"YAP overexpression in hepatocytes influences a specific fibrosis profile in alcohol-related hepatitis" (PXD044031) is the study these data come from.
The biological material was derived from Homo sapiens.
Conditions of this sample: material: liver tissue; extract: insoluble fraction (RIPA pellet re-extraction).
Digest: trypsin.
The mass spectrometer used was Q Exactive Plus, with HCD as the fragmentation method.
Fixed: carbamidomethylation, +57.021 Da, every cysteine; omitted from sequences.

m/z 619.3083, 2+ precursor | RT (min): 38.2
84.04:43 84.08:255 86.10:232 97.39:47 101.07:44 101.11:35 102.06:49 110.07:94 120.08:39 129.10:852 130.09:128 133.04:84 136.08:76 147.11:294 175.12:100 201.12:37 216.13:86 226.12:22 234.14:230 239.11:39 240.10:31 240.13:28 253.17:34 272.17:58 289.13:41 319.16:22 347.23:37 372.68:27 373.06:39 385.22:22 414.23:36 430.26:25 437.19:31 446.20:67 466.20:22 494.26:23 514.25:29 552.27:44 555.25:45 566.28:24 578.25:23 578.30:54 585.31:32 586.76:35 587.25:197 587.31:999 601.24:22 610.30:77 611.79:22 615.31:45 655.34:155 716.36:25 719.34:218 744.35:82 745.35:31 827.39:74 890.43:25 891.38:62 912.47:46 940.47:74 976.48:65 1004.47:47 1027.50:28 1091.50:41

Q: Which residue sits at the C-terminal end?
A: Lysine (K)

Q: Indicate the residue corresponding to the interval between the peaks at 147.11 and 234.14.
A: The match is serine (S): gap 87.03, residue mass 87.03.

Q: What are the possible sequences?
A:
* LRDTEEM(+15.99)LSK - confident

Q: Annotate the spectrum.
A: parent-CH4SO++ 587.31 | y1-H2O+ 129.10 | y1+ 147.11 | immonium K-NH3 84.08 | immonium L/I 86.10 | y2+ 234.14 | y1-NH3+ 130.09 | y2-H2O+ 216.13 | b6+ 744.35 | parent-H2O++ 610.30 | b8-CH4SO+ 940.47 | b7-CH4SO+ 827.39 | b7++ 446.20 | a8+ 976.48 | b7+ 891.38 | immonium E 102.06 | b8+ 1004.47 | b5+ 615.31 | immonium E-H2O 84.04 | b9+ 1091.50 | y3+ 347.23 | immonium K 101.11 | b2-NH3+ 253.17 | b7-H2O++ 437.19 | b9-CH4SO+ 1027.50 | b6++ 372.68 | a6+ 716.36 | y4-CH4SO+ 430.26 | y4+ 494.26 | b3+ 385.22

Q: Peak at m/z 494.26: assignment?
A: Peak at m/z 494.26, assigned y4+: the last 4 residues (MLSK), charge 1+.